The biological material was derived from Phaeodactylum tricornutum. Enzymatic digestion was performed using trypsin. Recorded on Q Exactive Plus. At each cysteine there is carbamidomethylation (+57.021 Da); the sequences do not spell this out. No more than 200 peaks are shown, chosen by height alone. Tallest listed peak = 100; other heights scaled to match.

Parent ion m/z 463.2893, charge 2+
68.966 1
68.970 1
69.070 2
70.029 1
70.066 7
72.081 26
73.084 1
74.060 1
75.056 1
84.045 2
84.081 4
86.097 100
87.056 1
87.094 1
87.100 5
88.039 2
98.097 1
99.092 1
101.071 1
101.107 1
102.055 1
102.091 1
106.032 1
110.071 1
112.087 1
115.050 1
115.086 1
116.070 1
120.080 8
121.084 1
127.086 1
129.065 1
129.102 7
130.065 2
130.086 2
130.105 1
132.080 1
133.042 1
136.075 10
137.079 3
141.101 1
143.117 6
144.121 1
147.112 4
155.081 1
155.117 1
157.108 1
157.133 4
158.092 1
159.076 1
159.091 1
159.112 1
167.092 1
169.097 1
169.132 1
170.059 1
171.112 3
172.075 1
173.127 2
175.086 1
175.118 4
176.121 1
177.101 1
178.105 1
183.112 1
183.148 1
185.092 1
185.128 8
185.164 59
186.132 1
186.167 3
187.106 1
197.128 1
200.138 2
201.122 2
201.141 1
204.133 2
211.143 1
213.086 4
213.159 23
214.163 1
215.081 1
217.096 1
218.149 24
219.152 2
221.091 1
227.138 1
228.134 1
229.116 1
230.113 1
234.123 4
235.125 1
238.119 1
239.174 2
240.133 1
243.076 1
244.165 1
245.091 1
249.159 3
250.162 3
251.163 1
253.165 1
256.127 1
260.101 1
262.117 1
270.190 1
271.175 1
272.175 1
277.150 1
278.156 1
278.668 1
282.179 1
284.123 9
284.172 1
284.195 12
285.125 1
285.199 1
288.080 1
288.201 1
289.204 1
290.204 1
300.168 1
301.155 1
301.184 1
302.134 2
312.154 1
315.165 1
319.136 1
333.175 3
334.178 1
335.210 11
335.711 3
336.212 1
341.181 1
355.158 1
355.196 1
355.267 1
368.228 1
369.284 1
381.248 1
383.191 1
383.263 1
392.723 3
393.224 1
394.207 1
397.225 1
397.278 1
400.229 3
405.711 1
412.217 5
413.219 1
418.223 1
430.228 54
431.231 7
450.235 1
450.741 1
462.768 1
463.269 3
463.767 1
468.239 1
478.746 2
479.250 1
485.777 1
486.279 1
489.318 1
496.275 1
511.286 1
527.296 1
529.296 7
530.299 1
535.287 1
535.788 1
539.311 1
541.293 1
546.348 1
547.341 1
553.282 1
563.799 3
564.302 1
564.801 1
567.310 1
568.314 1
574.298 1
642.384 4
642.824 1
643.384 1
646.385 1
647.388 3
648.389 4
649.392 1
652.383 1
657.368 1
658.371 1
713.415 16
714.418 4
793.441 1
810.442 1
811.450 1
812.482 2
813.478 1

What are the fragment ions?
70.07: immonium P, 72.08: immonium V, 73.08: immonium V M+1, 84.08: immonium K-NH3, 86.10: immonium L/I, 87.10: immonium L/I M+1, 88.04: immonium D, 101.11: immonium K, 129.10: y1-H2O, 130.09: y1-NH3, 130.11: y1-H2O M+1, 143.12: internal VA-CO, 144.12: internal VA-CO M+1, 147.11: y1, 157.13: internal AL-CO, 169.13: internal VP-CO, 171.11: internal VA, 185.09: internal PD-CO, 185.13: internal AL, 185.16: a2, 186.13: internal AL M+1, 186.17: a2 M+1, 197.13: internal VP, 200.14: y2-H2O, 201.12: y2-NH3, 201.14: y2-H2O M+1, 213.09: internal PD, 213.16: b2, 214.16: b2 M+1, 218.15: y2, 219.15: y2 M+1, 284.12: internal PDA, 284.20: b3, 285.13: internal PDA M+1, 285.20: b3 M+1, 312.15: internal VPD, 315.17: y3-H2O, 333.18: y3, 334.18: y3 M+1, 369.28: a4, 381.25: internal ALVP, 383.19: internal VPDA, 383.26: internal VALV, 397.28: b4, 412.22: y4-H2O, 413.22: y4-H2O M+1, 430.23: y4, 431.23: y4 M+1, 511.29: y5-H2O, 529.30: y5, 530.30: y5 M+1, 642.38: y6, 643.38: y6 M+1, 713.42: y7, 714.42: y7 M+1, 812.48: y8, 813.48: y8 M+1

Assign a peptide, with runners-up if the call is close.
IVALVPDAK
Assignment confidence: 99%

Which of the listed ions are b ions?
b2, b3 and b4.